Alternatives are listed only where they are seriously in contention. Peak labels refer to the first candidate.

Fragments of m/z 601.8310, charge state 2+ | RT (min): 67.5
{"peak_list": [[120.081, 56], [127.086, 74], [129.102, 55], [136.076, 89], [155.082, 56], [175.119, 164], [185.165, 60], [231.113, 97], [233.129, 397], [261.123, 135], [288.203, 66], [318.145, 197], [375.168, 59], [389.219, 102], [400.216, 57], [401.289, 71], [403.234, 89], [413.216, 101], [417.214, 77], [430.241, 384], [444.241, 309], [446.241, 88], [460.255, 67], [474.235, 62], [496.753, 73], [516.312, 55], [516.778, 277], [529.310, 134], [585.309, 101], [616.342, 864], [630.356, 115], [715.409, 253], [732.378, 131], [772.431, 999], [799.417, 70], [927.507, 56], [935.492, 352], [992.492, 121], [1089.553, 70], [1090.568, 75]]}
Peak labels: 175.119 is y1; 430.241 is y4; 529.310 is y5; 616.342 is y6; 715.409 is y7; 772.431 is y8; 935.492 is y9; 516.778 is y10++; 413.216 is b4-H2O; 127.086 is internal GP-CO; 155.082 is internal GP; 233.129 is internal PY-CO; 261.123 is internal PY; 318.145 is internal GPY; 375.168 is internal GPYG; 417.214 is internal PYGV; 136.076 is immonium Y
Shortlist:
  LGPYGVSVPSAR - 99%
Precursor error: +1.6 ppm
Intensity explained: 69%
Backbone bonds with an ion: 8 of 11
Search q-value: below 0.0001
Protein match: Trehalase (Rv2402, P71741)
Position in protein: 102-113
Observed mass: 1201.647 Da

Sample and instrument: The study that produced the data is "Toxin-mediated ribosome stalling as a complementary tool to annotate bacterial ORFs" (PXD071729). Sample species: Mycobacterium tuberculosis H37Rv. Digestion was done with trypsin. Run on Orbitrap Eclipse.